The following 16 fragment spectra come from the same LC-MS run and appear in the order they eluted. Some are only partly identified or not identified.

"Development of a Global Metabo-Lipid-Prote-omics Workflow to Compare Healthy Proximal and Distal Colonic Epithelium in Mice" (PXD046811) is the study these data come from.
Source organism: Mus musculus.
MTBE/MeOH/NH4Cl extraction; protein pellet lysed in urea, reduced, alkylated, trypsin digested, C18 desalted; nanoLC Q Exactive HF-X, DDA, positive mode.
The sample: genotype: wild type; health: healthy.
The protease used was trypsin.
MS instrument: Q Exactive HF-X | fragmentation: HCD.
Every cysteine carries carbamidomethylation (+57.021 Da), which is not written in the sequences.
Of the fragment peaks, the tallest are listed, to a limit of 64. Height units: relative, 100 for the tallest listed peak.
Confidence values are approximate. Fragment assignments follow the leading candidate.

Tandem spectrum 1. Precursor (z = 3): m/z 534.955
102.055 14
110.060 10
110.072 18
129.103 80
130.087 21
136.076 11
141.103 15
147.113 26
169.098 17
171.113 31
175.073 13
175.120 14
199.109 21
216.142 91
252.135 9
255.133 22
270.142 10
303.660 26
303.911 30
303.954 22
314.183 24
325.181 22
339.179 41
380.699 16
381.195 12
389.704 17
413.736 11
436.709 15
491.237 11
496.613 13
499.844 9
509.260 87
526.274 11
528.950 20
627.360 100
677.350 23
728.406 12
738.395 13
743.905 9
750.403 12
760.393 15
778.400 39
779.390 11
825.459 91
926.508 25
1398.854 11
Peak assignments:
- y1, 175.120
- y5, 627.360
- y5++, 314.183
- y6, 728.406
- y7, 825.459
- y8, 926.508
- b4, 509.260
- b4++, 255.133
- b5++, 303.660
- b6, 677.350
- b6++, 339.179
- b7, 778.400
- b7++, 389.704
- b7-H2O, 760.393
- b7-H2O++, 380.699
- a7, 750.403
- precursor-H2O+++, 528.950
- int(PA-CO), 141.103
- int(PA), 169.098
- int(TP-CO), 171.113
- int(TP), 199.109
- imm. H, 110.072
Rank 1: RHSQPATPTPLQNR (confidence 99%)
Precursor neutral mass: 1601.843 Da

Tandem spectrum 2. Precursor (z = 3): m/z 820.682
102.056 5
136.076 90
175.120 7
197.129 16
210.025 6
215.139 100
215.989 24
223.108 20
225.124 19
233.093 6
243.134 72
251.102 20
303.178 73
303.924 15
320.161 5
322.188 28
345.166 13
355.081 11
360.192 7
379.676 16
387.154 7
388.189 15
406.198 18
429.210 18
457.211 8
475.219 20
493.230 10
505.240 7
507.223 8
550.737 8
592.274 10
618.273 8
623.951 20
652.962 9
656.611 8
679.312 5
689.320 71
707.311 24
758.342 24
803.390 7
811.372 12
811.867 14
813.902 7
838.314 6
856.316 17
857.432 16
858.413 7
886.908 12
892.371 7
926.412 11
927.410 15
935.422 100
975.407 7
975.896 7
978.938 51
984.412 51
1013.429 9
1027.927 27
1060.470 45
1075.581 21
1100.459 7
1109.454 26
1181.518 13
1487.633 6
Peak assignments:
- y1, 175.120
- y2, 303.178
- y4, 505.240
- y5, 592.274
- y6, 689.320
- y6++, 345.166
- y7, 856.316
- y16++, 892.371
- y18++, 984.412
- y19++, 1027.927
- y20++, 1109.454
- b2, 243.134
- b3, 406.198
- b4, 493.230
- y7-H3PO4, 758.342
- y7-H2O, 838.314
- y7-H3PO4++, 379.676
- y8-H3PO4++, 429.210
- y18-H3PO4++, 935.422
- y18-H2O++, 975.407
- y18-NH3++, 975.896
- y19-H3PO4++, 978.938
- y20-H3PO4++, 1060.470
- y20-H2O++, 1100.459
- b2-H2O, 225.124
- b3-H2O, 388.189
- b4-H2O, 475.219
- b14-H2O, 1487.633
- a1, 102.056
- a2, 215.139
- int(YS-CO), 223.108
- int(YS-H2O), 233.093
- int(YS), 251.102
- int(PSSD), 387.154
- imm. Y, 136.076
Rank 1: ELYSPSGERDDAGQVS[+79.9663]PSSDQR (confidence 99%)
Precursor neutral mass: 2459.024 Da

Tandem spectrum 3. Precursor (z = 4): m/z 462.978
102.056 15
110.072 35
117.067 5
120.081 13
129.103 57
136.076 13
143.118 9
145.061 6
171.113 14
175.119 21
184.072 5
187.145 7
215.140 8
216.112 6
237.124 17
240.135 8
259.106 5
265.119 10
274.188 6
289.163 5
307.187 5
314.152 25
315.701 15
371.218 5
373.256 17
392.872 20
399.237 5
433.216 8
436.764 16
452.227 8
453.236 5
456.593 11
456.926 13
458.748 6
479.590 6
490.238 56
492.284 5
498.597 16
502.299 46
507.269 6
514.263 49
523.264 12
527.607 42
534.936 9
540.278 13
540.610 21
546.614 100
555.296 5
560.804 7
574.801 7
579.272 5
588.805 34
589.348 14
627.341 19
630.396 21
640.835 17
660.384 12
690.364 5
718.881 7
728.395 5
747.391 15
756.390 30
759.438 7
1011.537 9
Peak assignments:
- y1, 175.119
- y3, 289.163
- y5, 433.216
- y6, 490.238
- y7++, 314.152
- y18+++, 579.272
- b2, 171.113
- y13-H3PO4++, 640.835
- y14-H3PO4++, 690.364
- y15-H3PO4++, 718.881
- y16-H3PO4++, 747.391
- b3-H2O, 240.135
- b11-H3PO4, 1011.537
- a2, 143.118
- int(GSGG), 259.106
- imm. H, 110.072
- imm. F, 120.081
Rank 1: IGSGGVFRAPS[+79.9663]IHGGSGGR (confidence 90%)
Precursor neutral mass: 1847.883 Da

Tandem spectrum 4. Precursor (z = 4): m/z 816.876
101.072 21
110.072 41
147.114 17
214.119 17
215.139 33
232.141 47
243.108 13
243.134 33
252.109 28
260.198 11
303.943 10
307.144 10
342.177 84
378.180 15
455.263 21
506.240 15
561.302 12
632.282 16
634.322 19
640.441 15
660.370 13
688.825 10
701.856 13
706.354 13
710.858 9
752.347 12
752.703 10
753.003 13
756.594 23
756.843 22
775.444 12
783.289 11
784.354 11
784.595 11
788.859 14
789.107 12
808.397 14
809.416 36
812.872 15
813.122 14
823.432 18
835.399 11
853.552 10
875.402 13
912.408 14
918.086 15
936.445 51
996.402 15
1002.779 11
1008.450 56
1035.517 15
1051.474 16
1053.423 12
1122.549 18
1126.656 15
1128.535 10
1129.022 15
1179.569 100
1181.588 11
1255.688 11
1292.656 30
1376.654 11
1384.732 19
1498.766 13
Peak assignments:
- y2, 232.141
- y5, 561.302
- y6, 660.370
- y7, 823.432
- y21++, 1128.535
- y24+++, 875.402
- y25+++, 918.086
- b2, 243.134
- a2, 215.139
- imm. Q, 101.072
- imm. H, 110.072
Rank 1: IENGVQACHPTGCGHCLAN[+0.9840]GGLHYVTLDGR (confidence 45%); or IEN[+0.9840]GVQACHPTGCGHCLANGGLHYVTLDGR (confidence 20%)
The fragments leave the site open.
Precursor neutral mass: 3263.475 Da

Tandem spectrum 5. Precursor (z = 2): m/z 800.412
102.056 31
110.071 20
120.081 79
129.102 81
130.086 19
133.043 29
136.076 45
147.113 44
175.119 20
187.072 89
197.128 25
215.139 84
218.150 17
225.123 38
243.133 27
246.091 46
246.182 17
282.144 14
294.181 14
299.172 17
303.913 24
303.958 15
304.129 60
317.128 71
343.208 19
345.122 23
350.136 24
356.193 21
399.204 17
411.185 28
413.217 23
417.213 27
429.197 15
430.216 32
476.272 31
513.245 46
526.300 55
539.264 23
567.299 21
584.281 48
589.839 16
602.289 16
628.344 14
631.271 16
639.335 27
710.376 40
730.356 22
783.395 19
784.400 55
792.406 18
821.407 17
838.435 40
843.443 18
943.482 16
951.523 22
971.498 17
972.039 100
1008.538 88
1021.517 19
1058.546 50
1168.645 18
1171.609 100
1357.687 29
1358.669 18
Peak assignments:
- y1, 147.113
- y11, 1357.687
- b6, 602.289
- b7, 730.356
- b8, 843.443
- y1-H2O, 129.102
- y1-NH3, 130.086
- b6-H2O, 584.281
- imm. H, 110.071
- imm. C(cam), 133.043
Rank 1: AVACSLQIKPCHSK isolated at M+1 (confidence 45%)
Precursor neutral mass: 1598.809 Da (M+1 peak)

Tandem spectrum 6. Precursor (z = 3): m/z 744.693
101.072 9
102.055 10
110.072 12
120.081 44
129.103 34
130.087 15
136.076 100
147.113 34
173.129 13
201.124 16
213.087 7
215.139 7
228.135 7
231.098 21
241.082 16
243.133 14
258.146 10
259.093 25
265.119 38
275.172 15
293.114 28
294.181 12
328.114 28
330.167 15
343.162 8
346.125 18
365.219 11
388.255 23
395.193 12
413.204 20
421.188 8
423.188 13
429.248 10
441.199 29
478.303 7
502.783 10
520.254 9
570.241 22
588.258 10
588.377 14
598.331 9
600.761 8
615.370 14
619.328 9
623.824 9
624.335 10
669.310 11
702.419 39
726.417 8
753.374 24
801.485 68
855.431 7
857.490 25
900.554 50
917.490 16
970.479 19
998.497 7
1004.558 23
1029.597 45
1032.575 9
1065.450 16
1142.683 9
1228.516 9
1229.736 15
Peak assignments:
- y1, 147.113
- y2, 294.181
- y3, 365.219
- y4, 478.303
- y7, 857.490
- y7++, 429.248
- y8, 1004.558
- y8++, 502.783
- y15++, 855.431
- y17++, 970.479
- b2, 293.114
- b10, 1065.450
- b11, 1228.516
- y1-H2O, 129.103
- y1-NH3, 130.087
- y5-NH3, 598.331
- a2, 265.119
- imm. E, 102.055
- imm. H, 110.072
- imm. F, 120.081
- imm. Y, 136.076
Rank 1: YETEKNN[+0.9840]GAGYFLEHLAFK (confidence 75%); or YETEKN[+0.9840]NGAGYFLEHLAFK (confidence 20%)
The fragments leave the site open.
Precursor neutral mass: 2231.057 Da

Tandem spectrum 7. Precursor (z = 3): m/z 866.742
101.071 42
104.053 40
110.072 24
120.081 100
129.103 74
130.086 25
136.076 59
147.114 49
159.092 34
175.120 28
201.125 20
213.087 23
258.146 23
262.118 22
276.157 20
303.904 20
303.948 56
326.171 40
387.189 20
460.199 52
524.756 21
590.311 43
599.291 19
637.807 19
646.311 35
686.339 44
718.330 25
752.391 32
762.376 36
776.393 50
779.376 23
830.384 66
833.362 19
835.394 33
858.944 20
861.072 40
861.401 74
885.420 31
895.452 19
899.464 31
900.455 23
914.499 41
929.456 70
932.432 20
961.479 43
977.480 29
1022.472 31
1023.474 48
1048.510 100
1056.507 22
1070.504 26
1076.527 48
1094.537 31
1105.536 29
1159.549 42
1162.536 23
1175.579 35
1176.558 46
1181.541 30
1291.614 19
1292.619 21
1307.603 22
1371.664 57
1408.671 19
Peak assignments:
- y1, 147.114
- y2, 276.157
- y5, 590.311
- y6, 776.393
- y8, 961.479
- y9, 1048.510
- y9++, 524.756
- y10, 1176.558
- y11, 1307.603
- y12, 1408.671
- y14++, 835.394
- b7, 830.384
- b8, 929.456
- b9, 1076.527
- b11, 1291.614
- b11++, 646.311
- y1-H2O, 129.103
- y1-NH3, 130.086
- y2-H2O, 258.146
- y3-H2O, 387.189
- y10-NH3, 1159.549
- b11-NH3++, 637.807
- precursor-NH3+++, 861.072
- int(FN), 262.118
- imm. Q, 101.071
- imm. M, 104.053
- imm. F, 120.081
- imm. W, 159.092
- precursor-NH3+++ M+1, 861.401
- b11 M+1, 1292.619
Rank 1: FD[-18.0106]GWDKVVFNTMQSGQWGKEEK (confidence 45%); or FDGWD[-18.0106]KVVFNTMQSGQWGKEEK (confidence 45%)
The fragments leave the site open.
Precursor neutral mass: 2597.204 Da

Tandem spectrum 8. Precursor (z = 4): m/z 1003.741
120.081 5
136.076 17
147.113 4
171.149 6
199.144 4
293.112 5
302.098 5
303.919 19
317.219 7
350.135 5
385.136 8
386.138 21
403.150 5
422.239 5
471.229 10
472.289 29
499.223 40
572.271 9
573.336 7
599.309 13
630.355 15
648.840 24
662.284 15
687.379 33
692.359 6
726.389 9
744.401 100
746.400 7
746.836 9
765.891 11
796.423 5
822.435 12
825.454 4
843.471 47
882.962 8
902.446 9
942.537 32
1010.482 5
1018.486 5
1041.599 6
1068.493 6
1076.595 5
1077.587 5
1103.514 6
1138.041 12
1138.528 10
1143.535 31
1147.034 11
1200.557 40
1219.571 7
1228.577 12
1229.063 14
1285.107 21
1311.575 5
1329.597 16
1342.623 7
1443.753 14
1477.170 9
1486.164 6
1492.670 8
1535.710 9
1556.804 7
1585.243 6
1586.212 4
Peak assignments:
- y4, 472.289
- y5, 573.336
- y6, 630.355
- y7, 687.379
- y8, 744.401
- y9, 843.471
- y9++, 422.239
- y10, 942.537
- y11, 1041.599
- y15, 1443.753
- b7, 796.423
- b11++, 599.309
- b12++, 648.840
- b13++, 692.359
- b14++, 765.891
- b15++, 822.435
- b16++, 902.446
- b18++, 1010.482
- b20++, 1103.514
- b21++, 1147.034
- b22++, 1228.577
- b23++, 1285.107
- b24++, 1342.623
- b27++, 1486.164
- b28++, 1535.710
- b29++, 1585.243
- y8-H2O, 726.389
- y9-H2O, 825.454
- b21-H2O++, 1138.041
- b21-NH3++, 1138.528
- b22-H2O++, 1219.571
- b27-H2O++, 1477.170
- int(VV-CO), 171.149
- int(VV), 199.144
- int(N[+0.9840]GE), 302.098
- imm. F, 120.081
- imm. Y, 136.076
Rank 1: RLGKPEDCAGIVSFLCSEDASYIN[+0.9840]GETVVVGGGTPSRL (confidence 98%)
Precursor neutral mass: 4010.935 Da

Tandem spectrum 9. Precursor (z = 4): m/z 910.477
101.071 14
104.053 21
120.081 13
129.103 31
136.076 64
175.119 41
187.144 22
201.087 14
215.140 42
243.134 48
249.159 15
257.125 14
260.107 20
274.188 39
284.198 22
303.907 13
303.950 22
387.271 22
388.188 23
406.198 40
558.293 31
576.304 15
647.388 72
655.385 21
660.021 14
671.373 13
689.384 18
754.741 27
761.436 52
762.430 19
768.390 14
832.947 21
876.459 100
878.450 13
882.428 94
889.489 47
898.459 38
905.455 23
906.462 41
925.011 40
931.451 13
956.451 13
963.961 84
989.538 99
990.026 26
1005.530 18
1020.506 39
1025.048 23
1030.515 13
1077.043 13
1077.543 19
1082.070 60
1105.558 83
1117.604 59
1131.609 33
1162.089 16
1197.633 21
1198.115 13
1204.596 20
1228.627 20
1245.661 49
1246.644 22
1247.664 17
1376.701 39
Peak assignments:
- y1, 175.119
- y2, 274.188
- y3, 387.271
- y5, 647.388
- y6, 761.436
- y7, 876.459
- y8, 989.538
- y9, 1117.604
- y10, 1245.661
- y11, 1376.701
- b8, 898.459
- b15++, 832.947
- b16++, 889.489
- b17++, 925.011
- b18+++, 660.021
- b19++, 1025.048
- b20++, 1082.070
- b21++, 1131.609
- b21+++, 754.741
- y10-NH3, 1228.627
- int(EA), 201.087
- int(EL-CO), 215.140
- int(EL), 243.134
- int(QQ), 257.125
- int(MQ), 260.107
- imm. Q, 101.071
- imm. M, 104.053
- imm. Y, 136.076
Rank 1: ILKNEANDPALKDELLAEANVMQQLDNPYIVR isolated at M+1 (confidence 90%)
Precursor neutral mass: 3637.879 Da (M+1 peak)

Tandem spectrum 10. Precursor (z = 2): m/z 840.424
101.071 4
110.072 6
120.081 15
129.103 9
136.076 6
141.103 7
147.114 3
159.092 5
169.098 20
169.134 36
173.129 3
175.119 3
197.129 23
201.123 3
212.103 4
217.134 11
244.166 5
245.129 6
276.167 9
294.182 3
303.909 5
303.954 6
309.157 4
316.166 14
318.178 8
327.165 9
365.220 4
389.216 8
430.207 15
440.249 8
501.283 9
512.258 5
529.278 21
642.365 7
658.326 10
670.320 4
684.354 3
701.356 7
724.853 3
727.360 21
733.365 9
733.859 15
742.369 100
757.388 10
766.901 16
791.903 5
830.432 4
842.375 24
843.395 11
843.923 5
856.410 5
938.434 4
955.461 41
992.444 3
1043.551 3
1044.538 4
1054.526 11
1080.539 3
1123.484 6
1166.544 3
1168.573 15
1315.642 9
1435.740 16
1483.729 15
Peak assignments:
- y1, 175.119
- y2, 276.167
- y6, 701.356
- y9, 1044.538
- y12, 1435.740
- y13++, 766.901
- b2, 245.129
- a2, 217.134
- imm. F, 120.081
Rank 1: FPPFFTLQ[+0.9840]PNVDTR (confidence 25%)
Precursor neutral mass: 1678.833 Da

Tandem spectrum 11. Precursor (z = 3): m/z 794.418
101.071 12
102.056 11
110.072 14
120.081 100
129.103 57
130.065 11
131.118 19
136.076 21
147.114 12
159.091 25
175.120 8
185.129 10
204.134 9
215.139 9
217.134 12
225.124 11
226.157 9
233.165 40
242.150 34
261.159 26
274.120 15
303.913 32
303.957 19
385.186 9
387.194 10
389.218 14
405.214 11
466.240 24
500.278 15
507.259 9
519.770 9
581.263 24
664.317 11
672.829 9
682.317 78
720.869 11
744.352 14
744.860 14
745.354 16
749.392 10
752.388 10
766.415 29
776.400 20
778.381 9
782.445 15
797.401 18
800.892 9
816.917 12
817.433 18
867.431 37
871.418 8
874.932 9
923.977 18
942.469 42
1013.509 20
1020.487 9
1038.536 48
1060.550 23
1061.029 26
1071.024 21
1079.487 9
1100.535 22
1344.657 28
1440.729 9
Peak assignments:
- y1, 147.114
- y14++, 752.388
- y15++, 816.917
- y16++, 867.431
- y17++, 923.977
- y19++, 1060.550
- b2, 261.159
- y1-H2O, 129.103
- a2, 233.165
- imm. Q, 101.071
- imm. E, 102.056
- imm. F, 120.081
- imm. W, 159.091
Rank 1: FLSWITEAETTANVLQDASRK isolated at M+1 (confidence 70%)
Precursor neutral mass: 2380.232 Da (M+1 peak)

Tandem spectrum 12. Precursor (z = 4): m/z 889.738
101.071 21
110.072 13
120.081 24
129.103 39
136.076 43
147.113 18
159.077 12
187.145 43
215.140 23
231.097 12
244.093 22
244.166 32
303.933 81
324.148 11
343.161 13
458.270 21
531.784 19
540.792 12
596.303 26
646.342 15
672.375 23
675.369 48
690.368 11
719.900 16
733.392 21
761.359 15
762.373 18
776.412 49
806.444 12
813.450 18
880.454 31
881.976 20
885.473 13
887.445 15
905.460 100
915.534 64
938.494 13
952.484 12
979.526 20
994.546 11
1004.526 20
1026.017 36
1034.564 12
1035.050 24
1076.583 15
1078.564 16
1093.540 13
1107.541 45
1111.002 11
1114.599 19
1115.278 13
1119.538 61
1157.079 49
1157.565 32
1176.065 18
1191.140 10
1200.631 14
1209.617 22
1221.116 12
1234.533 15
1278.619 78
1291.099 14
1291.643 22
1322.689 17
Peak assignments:
- y1, 147.113
- y2, 244.166
- y8, 915.534
- y8++, 458.270
- y14++, 813.450
- y15++, 881.976
- y18++, 1076.583
- y28+++, 1114.599
- b2, 215.140
- b11++, 646.342
- b20++, 1200.631
- y1-H2O, 129.103
- a2, 187.145
- precursor-NH3++++, 885.473
- int(PGKELF), 672.375
- imm. Q, 101.071
- imm. H, 110.072
- imm. F, 120.081
- imm. Y, 136.076
Rank 1: TLTDLKLDYLDLYLIHWPQ[+0.9840]GLQPGKELFPK (confidence 50%); or TLTDLKLDYLDLYLIHWPQGLQ[+0.9840]PGKELFPK (confidence 15%); or TLTDLKLDYLDLYLIHWPQGLQPGKELFPK isolated at M+1 (confidence 10%)
Precursor neutral mass: 3554.923 Da

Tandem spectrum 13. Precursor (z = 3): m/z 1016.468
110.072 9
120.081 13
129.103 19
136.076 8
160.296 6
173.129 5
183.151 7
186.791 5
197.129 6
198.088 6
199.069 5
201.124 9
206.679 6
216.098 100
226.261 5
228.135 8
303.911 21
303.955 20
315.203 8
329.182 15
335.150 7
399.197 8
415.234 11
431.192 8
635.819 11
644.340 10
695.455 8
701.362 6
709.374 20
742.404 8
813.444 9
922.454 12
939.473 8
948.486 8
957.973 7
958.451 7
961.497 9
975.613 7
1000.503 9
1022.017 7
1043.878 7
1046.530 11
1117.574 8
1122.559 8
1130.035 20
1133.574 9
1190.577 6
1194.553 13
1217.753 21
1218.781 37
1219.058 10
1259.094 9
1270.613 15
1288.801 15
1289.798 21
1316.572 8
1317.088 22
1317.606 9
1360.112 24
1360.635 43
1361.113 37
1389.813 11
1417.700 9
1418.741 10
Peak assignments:
- y8, 948.486
- y10, 1133.574
- y11, 1270.613
- y11++, 635.819
- y16++, 922.454
- y17++, 957.973
- y18++, 1022.017
- y20++, 1130.035
- y21++, 1194.553
- y22++, 1259.094
- y23++, 1316.572
- y24++, 1360.112
- b2, 216.098
- b3, 329.182
- y1-H2O, 129.103
- y3-H2O, 315.203
- b2-H2O, 198.088
- b2-NH3, 199.069
- imm. H, 110.072
Rank 1: TNISDEESEQATEMLVHNAQN[+0.9840]LMQSVK (confidence 65%); or TNISDEESEQATEMLVHNAQ[+0.9840]NLMQSVK (confidence 10%); or TNISDEESEQATEMLVHNAQNLMQ[+0.9840]SVK (confidence 5%)
The fragments leave the site open.
Precursor neutral mass: 3046.382 Da

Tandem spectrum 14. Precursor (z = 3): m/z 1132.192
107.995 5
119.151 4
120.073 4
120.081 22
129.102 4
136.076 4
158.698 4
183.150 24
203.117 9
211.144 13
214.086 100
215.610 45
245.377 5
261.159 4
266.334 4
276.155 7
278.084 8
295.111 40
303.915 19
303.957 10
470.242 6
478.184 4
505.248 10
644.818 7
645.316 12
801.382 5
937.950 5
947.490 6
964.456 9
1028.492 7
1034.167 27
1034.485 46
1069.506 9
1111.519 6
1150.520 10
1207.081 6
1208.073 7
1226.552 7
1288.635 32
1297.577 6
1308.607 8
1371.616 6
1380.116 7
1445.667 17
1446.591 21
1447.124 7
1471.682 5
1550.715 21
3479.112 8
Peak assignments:
- y2, 276.155
- y8, 947.490
- y11, 1288.635
- y11++, 644.818
- y16++, 937.950
- y19++, 1150.520
- y20++, 1207.081
- y22++, 1380.116
- y23++, 1445.667
- y25++, 1550.715
- b2, 295.111
- b4, 505.248
- y1-H2O, 129.102
- y22-NH3++, 1371.616
- int(PIMQ), 470.242
- imm. F, 120.081
- imm. Y, 136.076
Rank 1: FM[+15.9949]PIMQW[+31.9898]LYFDALECLPEDKEALTEEK (confidence 35%)
Precursor neutral mass: 3393.554 Da

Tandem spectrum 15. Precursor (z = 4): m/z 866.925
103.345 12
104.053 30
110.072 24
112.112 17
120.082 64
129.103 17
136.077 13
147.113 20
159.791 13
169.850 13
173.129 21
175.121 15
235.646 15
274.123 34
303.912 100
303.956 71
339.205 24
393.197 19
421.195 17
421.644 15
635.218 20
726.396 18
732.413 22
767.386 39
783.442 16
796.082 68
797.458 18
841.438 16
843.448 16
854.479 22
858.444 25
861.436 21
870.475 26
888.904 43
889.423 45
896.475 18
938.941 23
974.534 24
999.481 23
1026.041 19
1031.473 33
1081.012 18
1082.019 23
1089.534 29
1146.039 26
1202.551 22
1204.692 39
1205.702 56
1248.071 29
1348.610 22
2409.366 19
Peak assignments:
- y1, 147.113
- y8, 999.481
- y11, 1348.610
- y15++, 888.904
- y18++, 1031.473
- y19++, 1081.012
- b3, 274.123
- b4, 421.195
- y1-H2O, 129.103
- b8-NH3, 841.438
- a4, 393.197
- int(PLQ), 339.205
- imm. M, 104.053
- imm. H, 110.072
- imm. F, 120.082
- imm. Y, 136.077
Rank 1: AAMFPLQVLGFEVDAVNSVQFSN[+0.9840]HTGYAHWK (confidence 80%)
Precursor neutral mass: 3463.671 Da

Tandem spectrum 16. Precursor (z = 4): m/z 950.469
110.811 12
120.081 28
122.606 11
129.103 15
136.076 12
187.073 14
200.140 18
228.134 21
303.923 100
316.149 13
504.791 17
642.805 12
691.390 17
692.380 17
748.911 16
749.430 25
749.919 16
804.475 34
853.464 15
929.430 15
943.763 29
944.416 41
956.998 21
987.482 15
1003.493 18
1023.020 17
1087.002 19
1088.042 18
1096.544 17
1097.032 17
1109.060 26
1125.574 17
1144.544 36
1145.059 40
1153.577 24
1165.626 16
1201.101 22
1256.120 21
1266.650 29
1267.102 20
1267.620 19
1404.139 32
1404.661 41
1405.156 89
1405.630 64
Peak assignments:
- y12++, 748.911
- y16++, 956.998
- y19++, 1144.544
- y20++, 1201.101
- b7, 691.390
- b8, 804.475
- b10++, 504.791
- b12, 1266.650
- imm. F, 120.081
- imm. Y, 136.076
Rank 1: HQAVLAALFGEEMIDEMSEEAPRPLPLDYEQIR isolated at M+1 (confidence 90%)
Precursor neutral mass: 3797.847 Da (M+1 peak)